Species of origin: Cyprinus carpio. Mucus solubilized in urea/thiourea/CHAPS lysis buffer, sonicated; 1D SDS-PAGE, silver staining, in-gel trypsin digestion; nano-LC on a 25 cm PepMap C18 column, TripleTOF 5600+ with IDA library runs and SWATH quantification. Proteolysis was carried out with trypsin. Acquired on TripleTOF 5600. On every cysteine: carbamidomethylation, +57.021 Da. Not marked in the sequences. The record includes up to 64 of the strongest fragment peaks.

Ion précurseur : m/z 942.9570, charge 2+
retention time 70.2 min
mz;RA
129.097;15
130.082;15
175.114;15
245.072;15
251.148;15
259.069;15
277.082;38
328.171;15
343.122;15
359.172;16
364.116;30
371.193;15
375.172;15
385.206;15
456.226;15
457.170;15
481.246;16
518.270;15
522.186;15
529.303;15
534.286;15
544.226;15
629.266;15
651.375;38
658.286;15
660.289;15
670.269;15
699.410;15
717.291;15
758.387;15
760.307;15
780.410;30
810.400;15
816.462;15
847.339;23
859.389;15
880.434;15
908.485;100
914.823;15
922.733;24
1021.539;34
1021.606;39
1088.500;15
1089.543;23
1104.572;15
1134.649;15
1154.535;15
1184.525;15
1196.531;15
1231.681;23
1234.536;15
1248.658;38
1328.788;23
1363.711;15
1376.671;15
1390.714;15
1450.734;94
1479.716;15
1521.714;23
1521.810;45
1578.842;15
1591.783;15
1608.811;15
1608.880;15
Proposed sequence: M[Oxidation]ESASDNIIQEYVTLR
Probability correct: 0.99
PTMs: oxidation on M1 | Precursor mass error: +3.2 ppm | Intensity explained: 37% | Cleavages seen: 8 of 15 | Observed mass: 1883.899 Da | Order taken from the database: M1-E2, D6-N7, Y12-R16
Peak identities: {"y7": 908.485, "y12": 1450.734, "y13": 1521.810, "b2": 277.082, "y5": 651.375, "b3": 364.116, "y6": 780.410, "y10-NH3": 1231.681, "internal-IQE": 371.193, "b5": 522.186, "y9": 1134.649, "b11": 1234.536, "y11": 1363.711, "y14-NH3": 1591.783, "y14": 1608.811}